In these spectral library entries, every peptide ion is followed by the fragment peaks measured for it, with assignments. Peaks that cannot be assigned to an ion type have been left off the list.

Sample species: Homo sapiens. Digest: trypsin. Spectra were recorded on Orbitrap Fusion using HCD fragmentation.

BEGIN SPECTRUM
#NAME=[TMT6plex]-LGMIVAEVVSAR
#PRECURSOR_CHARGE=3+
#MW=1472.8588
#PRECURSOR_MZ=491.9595
|| m/z || интенсивность || отнесение ||
|| 102.055 || 62 || imm E ||
|| 158.092 || 38 || y1-NH3+ ||
|| 173.092 || 62 || internal-AE-CO ||
|| 175.119 || 124 || y1+ ||
|| 201.087 || 126 || internal-AE ||
|| 230.170 || 94 || cleaved tag ||
|| 246.156 || 43 || y2+ ||
|| 300.155 || 50 || internal-VAE ||
|| 316.160 || 69 || y3-NH3+ ||
|| 333.188 || 227 || y3+ ||
|| 343.254 || 44 || b1+ ||
|| 400.275 || 113 || b2+ ||
|| 432.256 || 454 || y4+ ||
|| 503.321 || 95 || a3+ ||
|| 531.319 || 955 || b3+ ||
|| 616.405 || 150 || a4+ ||
|| 642.355 || 48 || y6-H2O+ ||
|| 644.400 || 999 || b4+ ||
|| 660.367 || 402 || y6+ ||
|| 713.394 || 36 || y7-H2O+ ||
|| 715.473 || 41 || a5+ ||
|| 731.404 || 608 || y7+ ||
|| 743.469 || 394 || b5+ ||
|| 814.506 || 171 || b6+ ||
|| 830.472 || 131 || y8+ ||
|| 943.548 || 188 || b7+ ||
END SPECTRUM
Confidence in the match: secure

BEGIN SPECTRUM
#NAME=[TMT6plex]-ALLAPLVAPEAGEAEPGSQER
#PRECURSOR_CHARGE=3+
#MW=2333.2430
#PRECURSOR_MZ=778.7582
|| m/z || интенсивность || отнесение ||
|| 175.119 || 74 || y1+ ||
|| 199.107 || 130 || internal-PE-CO ||
|| 227.103 || 285 || internal-PE ||
|| 230.170 || 218 || cleaved tag ||
|| 258.108 || 68 || internal-QE ||
|| 298.139 || 269 || internal-APE ||
|| 414.291 || 103 || b2+ ||
|| 484.206 || 79 || internal-PEAGE ||
|| 527.376 || 226 || b3+ ||
|| 555.240 || 64 || internal-PEAGEA ||
|| 598.412 || 999 || b4+ ||
|| 656.298 || 76 || y6-NH3+ ||
|| 673.326 || 829 || y6+ ||
|| 678.804 || 100 || y13++ ||
|| 695.465 || 64 || b5+ ||
|| 802.368 || 209 || y7+ ||
|| 808.550 || 684 || b6+ ||
|| 873.406 || 316 || y8+ ||
|| 907.618 || 378 || b7+ ||
|| 978.654 || 581 || b8+ ||
|| 1002.449 || 94 || y9+ ||
|| 1059.471 || 394 || y10+ ||
|| 1130.505 || 275 || y11+ ||
|| 1259.547 || 121 || y12+ ||
|| 1356.602 || 586 || y13+ ||
|| 1427.643 || 81 || y14+ ||
END SPECTRUM
Confidence in the match: secure

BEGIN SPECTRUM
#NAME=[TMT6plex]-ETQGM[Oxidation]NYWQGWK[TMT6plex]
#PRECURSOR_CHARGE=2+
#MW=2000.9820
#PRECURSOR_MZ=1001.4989
|| m/z || интенсивность || отнесение ||
|| 230.170 || 144 || cleaved tag ||
|| 331.218 || 38 || a1+ ||
|| 359.212 || 94 || b1+ ||
|| 376.275 || 126 || y1+ ||
|| 460.260 || 51 || b2+ ||
|| 560.324 || 30 || a3+ ||
|| 562.356 || 53 || y2+ ||
|| 588.319 || 60 || b3+ ||
|| 619.377 || 166 || y3+ ||
|| 645.340 || 46 || b4+ ||
|| 728.378 || 28 || b5-CH4SO+ ||
|| 730.411 || 27 || y4-NH3+ ||
|| 747.436 || 84 || y4+ ||
|| 842.422 || 50 || b6-CH4SO+ ||
|| 933.516 || 83 || y5+ ||
|| 969.499 || 999 || precursor-CH4SO++ ||
|| 992.987 || 29 || precursor-NH3++ ||
|| 1005.485 || 53 || b7-CH4SO+ ||
|| 1069.482 || 24 || b7+ ||
|| 1096.578 || 36 || y6+ ||
|| 1191.564 || 40 || b8-CH4SO+ ||
|| 1210.621 || 31 || y7+ ||
|| 1319.622 || 46 || b9-CH4SO+ ||
|| 1350.680 || 40 || y9-CH4SO+ ||
|| 1376.645 || 23 || b10-CH4SO+ ||
|| 1562.727 || 21 || b11-CH4SO+ ||
|| 1579.784 || 24 || y11-CH4SO+ ||
|| 1580.781 || 25 || y11-CH4SO+ isotope ||
END SPECTRUM
Confidence in the match: secure

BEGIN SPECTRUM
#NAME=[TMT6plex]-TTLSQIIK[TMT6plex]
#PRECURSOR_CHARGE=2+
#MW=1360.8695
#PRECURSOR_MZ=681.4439
|| m/z || интенсивность || отнесение ||
|| 230.170 || 999 || cleaved tag ||
|| 331.217 || 219 || b1+ ||
|| 376.275 || 934 || y1+ ||
|| 432.265 || 246 || b2+ ||
|| 489.359 || 476 || y2+ ||
|| 517.353 || 114 || a3+ ||
|| 545.349 || 261 || b3+ ||
|| 602.443 || 252 || y3+ ||
|| 604.387 || 95 || a4+ ||
|| 632.383 || 272 || b4+ ||
|| 672.436 || 389 || precursor-H2O++ ||
|| 730.502 || 186 || y4+ ||
|| 760.441 || 438 || b5+ ||
|| 817.535 || 488 || y5+ ||
|| 873.526 || 531 || b6+ ||
|| 930.617 || 205 || y6+ ||
|| 986.612 || 340 || b7+ ||
|| 1031.666 || 349 || y7+ ||
END SPECTRUM
Confidence in the match: secure

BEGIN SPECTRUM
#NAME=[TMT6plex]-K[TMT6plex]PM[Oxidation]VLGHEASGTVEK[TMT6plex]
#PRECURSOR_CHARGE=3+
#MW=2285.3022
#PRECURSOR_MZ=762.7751
|| m/z || интенсивность || отнесение ||
|| 110.071 || 60 || imm H ||
|| 230.170 || 126 || cleaved tag ||
|| 376.276 || 138 || y1+ ||
|| 505.319 || 165 || y2+ ||
|| 522.338 || 68 || b5++ ||
|| 550.849 || 60 || b6++ ||
|| 587.429 || 180 || b1+ ||
|| 593.819 || 67 || y9++ ||
|| 604.388 || 125 || y3+ ||
|| 619.379 || 111 || b7++ ||
|| 622.328 || 59 || y10++ ||
|| 683.900 || 212 || b8++ ||
|| 687.420 || 125 || y4-H2O+ ||
|| 705.434 || 104 || y4+ ||
|| 719.419 || 97 || b9++ ||
|| 741.444 || 999 || precursor-CH4SO+++ ||
|| 756.772 || 88 || precursor-H2O+++ ||
|| 849.489 || 315 || y6+ ||
|| 920.526 || 402 || y7+ ||
|| 1036.692 || 59 || b6-CH4SO+ ||
|| 1049.568 || 221 || y8+ ||
|| 1243.650 || 84 || y10+ ||
END SPECTRUM
Confidence in the match: secure